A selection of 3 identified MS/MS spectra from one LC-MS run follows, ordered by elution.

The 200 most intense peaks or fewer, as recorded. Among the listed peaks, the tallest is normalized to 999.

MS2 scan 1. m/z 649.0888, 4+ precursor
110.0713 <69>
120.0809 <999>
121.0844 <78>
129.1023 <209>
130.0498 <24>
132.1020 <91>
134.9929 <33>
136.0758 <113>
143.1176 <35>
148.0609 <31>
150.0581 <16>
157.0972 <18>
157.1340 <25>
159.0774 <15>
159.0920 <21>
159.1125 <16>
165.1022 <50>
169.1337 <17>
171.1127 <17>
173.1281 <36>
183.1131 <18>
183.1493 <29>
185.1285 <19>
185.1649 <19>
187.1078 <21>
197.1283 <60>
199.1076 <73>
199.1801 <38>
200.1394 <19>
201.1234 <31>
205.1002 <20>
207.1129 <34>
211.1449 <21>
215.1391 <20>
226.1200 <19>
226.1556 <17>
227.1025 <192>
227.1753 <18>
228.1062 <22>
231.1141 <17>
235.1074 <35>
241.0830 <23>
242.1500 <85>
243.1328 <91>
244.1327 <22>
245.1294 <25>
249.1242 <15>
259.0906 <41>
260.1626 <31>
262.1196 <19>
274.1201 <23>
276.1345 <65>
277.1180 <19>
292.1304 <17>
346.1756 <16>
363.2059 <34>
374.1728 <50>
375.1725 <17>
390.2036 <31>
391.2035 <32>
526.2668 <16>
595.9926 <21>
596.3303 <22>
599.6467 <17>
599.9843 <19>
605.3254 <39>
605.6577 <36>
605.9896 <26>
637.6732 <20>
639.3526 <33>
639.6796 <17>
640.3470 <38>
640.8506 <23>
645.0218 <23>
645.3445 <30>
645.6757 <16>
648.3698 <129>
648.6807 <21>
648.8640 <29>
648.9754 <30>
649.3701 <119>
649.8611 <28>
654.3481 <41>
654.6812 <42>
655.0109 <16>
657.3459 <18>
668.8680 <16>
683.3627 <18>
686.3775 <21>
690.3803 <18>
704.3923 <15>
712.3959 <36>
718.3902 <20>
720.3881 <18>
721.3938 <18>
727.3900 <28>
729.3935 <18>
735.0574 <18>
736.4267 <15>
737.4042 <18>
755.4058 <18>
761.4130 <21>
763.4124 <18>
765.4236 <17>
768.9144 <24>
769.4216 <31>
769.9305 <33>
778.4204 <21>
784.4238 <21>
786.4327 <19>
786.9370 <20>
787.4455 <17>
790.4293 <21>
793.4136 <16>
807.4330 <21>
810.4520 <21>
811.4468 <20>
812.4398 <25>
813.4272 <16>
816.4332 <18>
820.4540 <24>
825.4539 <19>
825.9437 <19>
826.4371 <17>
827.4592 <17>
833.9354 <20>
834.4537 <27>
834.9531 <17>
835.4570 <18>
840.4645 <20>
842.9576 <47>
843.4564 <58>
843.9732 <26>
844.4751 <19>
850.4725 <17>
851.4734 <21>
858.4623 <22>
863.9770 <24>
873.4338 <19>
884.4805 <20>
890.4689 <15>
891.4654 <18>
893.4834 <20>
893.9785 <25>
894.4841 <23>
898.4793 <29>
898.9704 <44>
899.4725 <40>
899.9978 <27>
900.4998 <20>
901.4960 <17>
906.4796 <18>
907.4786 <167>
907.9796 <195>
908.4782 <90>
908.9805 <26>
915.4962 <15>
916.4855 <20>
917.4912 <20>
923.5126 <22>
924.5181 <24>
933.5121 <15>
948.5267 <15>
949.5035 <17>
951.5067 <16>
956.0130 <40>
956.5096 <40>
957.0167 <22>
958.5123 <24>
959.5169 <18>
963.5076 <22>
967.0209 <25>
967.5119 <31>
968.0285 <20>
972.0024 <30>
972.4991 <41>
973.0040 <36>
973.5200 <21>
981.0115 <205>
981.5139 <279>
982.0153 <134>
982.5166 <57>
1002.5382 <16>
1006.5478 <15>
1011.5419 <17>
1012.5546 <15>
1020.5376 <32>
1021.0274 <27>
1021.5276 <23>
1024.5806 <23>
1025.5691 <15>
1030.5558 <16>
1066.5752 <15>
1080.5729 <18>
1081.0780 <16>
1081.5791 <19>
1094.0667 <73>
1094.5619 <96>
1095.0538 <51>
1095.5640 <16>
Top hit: FSGVYKKLTGKDVNFEFPEFQL
Chance of being right: 99%
Lower-ranked matches: none close
PTMs: none
Chemical formula: C124H181N27O34
Precursor neutral mass: 2592.326 Da
Order taken from the database: F1-S2, L8-T9, G10-V13, P18-E19
Fragment assignments: F immonium = 120.0809 | F immonium isotope = 121.0844 | internal-GV-CO = 129.1023 | y1 = 132.1020 | Y immonium = 136.0758 | internal-GV = 157.0972 | internal-TG = 159.0774 | internal-LT-H2O = 197.1283 | internal-PE-CO = 199.1076 | a2 = 207.1129 | internal-LT = 215.1391 | internal-PE = 227.1025 | internal-PE isotope = 228.1062 | b2 = 235.1074 | y2-H2O = 242.1500 | y2-NH3 = 243.1328 | internal-FP = 245.1294 | internal-FE-CO = 249.1242 | y2 = 260.1626 | internal-NF = 262.1196 | b3-H2O = 274.1201 | internal-FQ = 276.1345 | internal-FE = 277.1180 | b3 = 292.1304 | a4 = 363.2059 | internal-EFP = 374.1728 | internal-EFP isotope = 375.1725 | y3-NH3 = 390.2036 | b4 = 391.2035 | b16^3+ = 605.3254 | b16^3+ isotope = 605.6577 | b16^3+ 2nd isotope = 605.9896 | b17^3+ = 654.3481 | b17^3+ isotope = 654.6812 | b17^3+ 2nd isotope = 655.0109 | b13^2+ = 712.3959 | y18^3+ = 735.0574 | b14^2+ = 769.4216 | b7-NH3 = 793.4136 | b7 = 810.4520 | b15-NH3^2+ = 834.4537 | b15-NH3^2+ isotope = 834.9531 | b15-NH3^2+ 2nd isotope = 835.4570 | b15^2+ = 842.9576 | b15^2+ isotope = 843.4564 | b16-H2O^2+ = 898.4793 | b16-NH3^2+ = 898.9704 | b16-NH3^2+ isotope = 899.4725 | b16^2+ = 907.4786 | b16^2+ isotope = 907.9796 | b16^2+ 2nd isotope = 908.4782 | b16^2+ 3rd isotope = 908.9805 | b17-H2O^2+ = 972.0024 | b17-NH3^2+ = 972.4991 | b17-NH3^2+ isotope = 973.0040 | b17^2+ = 981.0115 | b17^2+ isotope = 981.5139 | b17^2+ 2nd isotope = 982.0153 | b17^2+ 3rd isotope = 982.5166 | y17-H2O^2+ = 1011.5419 | y17^2+ = 1020.5376 | b9 = 1024.5806 | b19^2+ = 1094.0667 | b19^2+ isotope = 1094.5619 | b19^2+ 2nd isotope = 1095.0538 | b19^2+ 3rd isotope = 1095.5640

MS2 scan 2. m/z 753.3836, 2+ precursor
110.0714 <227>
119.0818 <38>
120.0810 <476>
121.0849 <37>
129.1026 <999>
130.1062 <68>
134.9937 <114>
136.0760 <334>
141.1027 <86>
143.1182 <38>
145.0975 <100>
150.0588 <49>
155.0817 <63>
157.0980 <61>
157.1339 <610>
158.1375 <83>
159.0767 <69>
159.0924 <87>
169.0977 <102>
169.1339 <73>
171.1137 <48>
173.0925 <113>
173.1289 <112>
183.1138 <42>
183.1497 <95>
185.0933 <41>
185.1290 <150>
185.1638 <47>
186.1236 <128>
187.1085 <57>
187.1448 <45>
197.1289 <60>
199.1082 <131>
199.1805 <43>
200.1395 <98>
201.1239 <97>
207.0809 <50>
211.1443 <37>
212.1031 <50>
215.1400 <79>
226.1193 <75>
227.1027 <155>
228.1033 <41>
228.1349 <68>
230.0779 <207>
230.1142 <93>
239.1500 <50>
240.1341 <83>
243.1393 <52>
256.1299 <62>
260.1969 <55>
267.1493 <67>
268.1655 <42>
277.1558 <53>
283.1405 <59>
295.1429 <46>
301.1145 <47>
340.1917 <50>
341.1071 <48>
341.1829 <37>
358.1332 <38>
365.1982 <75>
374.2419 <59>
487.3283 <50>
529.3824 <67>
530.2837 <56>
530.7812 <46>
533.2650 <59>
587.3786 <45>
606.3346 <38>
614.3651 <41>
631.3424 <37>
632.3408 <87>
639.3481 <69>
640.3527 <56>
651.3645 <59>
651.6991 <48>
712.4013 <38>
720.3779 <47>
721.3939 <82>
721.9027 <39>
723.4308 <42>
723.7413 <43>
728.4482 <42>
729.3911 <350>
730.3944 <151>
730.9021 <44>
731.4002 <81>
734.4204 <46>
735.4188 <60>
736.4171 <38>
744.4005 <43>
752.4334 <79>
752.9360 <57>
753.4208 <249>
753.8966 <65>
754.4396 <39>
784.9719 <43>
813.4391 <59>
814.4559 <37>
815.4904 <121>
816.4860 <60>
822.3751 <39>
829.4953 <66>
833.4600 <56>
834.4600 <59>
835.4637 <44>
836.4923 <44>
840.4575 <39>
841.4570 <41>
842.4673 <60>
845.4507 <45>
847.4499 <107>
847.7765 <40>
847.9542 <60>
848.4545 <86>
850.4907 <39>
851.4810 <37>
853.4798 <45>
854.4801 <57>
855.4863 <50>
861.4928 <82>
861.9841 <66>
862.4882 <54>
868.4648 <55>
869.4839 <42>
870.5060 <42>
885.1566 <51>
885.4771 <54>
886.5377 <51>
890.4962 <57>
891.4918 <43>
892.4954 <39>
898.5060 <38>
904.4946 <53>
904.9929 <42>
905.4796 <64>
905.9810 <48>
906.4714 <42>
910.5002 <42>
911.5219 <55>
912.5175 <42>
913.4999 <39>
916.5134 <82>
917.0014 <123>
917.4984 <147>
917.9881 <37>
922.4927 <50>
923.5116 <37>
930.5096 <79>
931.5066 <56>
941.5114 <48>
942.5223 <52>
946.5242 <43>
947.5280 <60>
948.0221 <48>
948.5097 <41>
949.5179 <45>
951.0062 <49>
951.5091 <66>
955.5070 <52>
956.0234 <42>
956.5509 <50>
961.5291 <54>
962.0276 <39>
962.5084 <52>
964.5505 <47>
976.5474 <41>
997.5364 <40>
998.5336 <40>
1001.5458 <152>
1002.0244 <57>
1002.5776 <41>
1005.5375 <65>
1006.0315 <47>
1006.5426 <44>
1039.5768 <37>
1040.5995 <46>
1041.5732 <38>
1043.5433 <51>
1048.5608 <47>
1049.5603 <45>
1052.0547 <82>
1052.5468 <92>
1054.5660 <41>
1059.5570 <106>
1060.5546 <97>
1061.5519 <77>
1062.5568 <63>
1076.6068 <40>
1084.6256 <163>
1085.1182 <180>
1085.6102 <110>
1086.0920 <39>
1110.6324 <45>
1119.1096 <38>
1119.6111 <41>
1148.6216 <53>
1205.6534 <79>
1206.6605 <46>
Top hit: DNAGFDATNILNKL
Chance of being right: 90%
Lower-ranked matches: none close
PTMs: none
Chemical formula: C65H104N18O23
Precursor neutral mass: 1504.753 Da
Order taken from the database: D1-N2, T8-I10, K13-L14
Fragment assignments: F immonium = 120.0810 | F immonium isotope = 121.0849 | b2 = 230.0779 | y2 = 260.1969 | b3 = 301.1145 | b4-NH3 = 341.1071 | b4 = 358.1332 | y3 = 374.2419 | y4 = 487.3283 | y7 = 815.4904 | y8 = 886.5377 | y9 = 1001.5458 | y10 = 1148.6216 | y11 = 1205.6534 | y11 isotope = 1206.6605

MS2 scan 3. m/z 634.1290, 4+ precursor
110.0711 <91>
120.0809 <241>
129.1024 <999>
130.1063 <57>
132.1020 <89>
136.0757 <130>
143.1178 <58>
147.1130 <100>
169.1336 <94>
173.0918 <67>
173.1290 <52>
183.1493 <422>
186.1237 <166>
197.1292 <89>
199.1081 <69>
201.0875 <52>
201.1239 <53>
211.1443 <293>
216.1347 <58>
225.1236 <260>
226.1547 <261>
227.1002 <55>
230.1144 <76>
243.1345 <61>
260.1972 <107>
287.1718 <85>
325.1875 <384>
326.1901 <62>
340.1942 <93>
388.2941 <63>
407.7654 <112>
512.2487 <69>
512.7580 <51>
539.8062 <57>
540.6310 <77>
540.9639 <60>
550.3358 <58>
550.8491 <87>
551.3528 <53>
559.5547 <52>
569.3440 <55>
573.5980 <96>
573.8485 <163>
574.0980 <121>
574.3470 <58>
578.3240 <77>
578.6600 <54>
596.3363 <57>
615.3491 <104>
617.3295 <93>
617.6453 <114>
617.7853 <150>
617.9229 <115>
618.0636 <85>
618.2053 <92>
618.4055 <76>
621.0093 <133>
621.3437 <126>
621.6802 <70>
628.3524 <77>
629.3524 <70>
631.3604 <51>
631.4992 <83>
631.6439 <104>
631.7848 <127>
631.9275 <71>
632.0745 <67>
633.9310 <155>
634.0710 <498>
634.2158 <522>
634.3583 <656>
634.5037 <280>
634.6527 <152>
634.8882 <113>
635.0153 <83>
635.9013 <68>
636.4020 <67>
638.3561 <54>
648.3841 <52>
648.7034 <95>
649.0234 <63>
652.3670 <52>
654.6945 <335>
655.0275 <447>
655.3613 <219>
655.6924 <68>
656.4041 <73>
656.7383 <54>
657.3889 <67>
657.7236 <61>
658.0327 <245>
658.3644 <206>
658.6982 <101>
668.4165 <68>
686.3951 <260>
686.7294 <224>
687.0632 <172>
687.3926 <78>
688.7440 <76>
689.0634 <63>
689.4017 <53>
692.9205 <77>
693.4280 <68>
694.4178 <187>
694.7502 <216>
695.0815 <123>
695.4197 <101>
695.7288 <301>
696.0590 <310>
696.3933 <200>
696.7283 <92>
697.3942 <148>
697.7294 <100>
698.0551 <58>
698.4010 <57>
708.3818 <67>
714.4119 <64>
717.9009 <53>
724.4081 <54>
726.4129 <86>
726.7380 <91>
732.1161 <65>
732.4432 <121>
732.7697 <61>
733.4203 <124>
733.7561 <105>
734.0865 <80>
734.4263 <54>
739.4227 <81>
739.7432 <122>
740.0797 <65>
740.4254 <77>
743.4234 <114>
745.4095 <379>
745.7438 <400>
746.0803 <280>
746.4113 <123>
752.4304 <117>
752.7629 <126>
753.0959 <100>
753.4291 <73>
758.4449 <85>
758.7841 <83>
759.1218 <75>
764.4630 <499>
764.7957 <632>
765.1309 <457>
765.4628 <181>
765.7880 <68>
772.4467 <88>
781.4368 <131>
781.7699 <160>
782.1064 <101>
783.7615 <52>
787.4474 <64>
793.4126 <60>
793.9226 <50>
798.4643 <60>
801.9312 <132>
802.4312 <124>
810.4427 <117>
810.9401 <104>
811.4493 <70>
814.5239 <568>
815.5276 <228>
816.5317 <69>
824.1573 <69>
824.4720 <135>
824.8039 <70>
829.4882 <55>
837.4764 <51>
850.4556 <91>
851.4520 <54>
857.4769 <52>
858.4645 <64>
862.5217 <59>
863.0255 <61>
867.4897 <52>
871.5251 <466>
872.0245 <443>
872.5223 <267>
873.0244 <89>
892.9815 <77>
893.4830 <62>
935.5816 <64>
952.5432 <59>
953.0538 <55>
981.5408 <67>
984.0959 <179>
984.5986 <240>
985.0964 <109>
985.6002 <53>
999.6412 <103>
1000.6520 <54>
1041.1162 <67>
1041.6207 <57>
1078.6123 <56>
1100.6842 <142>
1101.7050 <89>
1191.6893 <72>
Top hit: [+42.0106]-SLPLNPKPFLNGLTGKPVMVKLK
Chance of being right: 99%
Lower-ranked matches: none close
PTMs: acetylation on the N-terminus
Chemical formula: C119H201N29O29S
Precursor neutral mass: 2532.487 Da
Order taken from the database: S1-L2, P8-L10, G12-L13, G15-K16, P17-V20
Fragment assignments: F immonium = 120.0809 | y1-H2O = 129.1024 | y1-H2O isotope = 130.1063 | y1 = 147.1130 | b2-H2O = 225.1236 | b2 = 243.1345 | y2 = 260.1972 | internal-TGK = 287.1718 | internal-PLN = 325.1875 | internal-PLN isotope = 326.1901 | y3 = 388.2941 | y7^2+ = 407.7654 | internal-PLNPK = 550.3358 | y10^2+ = 550.8491 | y10^2+ isotope = 551.3528 | y21^4+ = 573.5980 | y21^4+ isotope = 573.8485 | y21^4+ 2nd isotope = 574.0980 | y21^4+ 3rd isotope = 574.3470 | y12^2+ = 635.9013 | y12^2+ isotope = 636.4020 | y18^3+ = 656.4041 | y18^3+ isotope = 656.7383 | internal-PVMVKL = 668.4165 | y13^2+ = 692.9205 | y13^2+ isotope = 693.4280 | y19^3+ = 694.4178 | y19^3+ isotope = 694.7502 | y19^3+ 2nd isotope = 695.0815 | y19^3+ 3rd isotope = 695.4197 | y20^3+ = 732.1161 | y21^3+ = 764.4630 | y21^3+ isotope = 764.7957 | y21^3+ 2nd isotope = 765.1309 | y21^3+ 3rd isotope = 765.4628 | b15-H2O^2+ = 787.4474 | y7 = 814.5239 | y7 isotope = 815.5276 | y7 2nd isotope = 816.5317 | y16-H2O^2+ = 862.5217 | y16-H2O^2+ isotope = 863.0255 | y16^2+ = 871.5251 | y16^2+ isotope = 872.0245 | y16^2+ 2nd isotope = 872.5223 | y16^2+ 3rd isotope = 873.0244 | y17^2+ = 935.5816 | y18^2+ = 984.0959 | y18^2+ isotope = 984.5986 | y18^2+ 2nd isotope = 985.0964 | y18^2+ 3rd isotope = 985.6002 | y9 = 999.6412 | y9 isotope = 1000.6520 | y19^2+ = 1041.1162 | y19^2+ isotope = 1041.6207 | y10 = 1100.6842

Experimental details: Species in the dataset: Escherichia coli and Homo sapiens. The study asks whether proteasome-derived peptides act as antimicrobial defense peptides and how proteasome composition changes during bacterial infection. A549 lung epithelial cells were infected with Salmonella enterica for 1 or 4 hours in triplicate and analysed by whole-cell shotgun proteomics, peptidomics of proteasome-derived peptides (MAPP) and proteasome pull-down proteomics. Conditions of this sample: strain: A549; material: cells. These peptides were analyzed without prior protease digestion. Acquisition details: instrument Orbitrap Exploris 480, fragmentation HCD.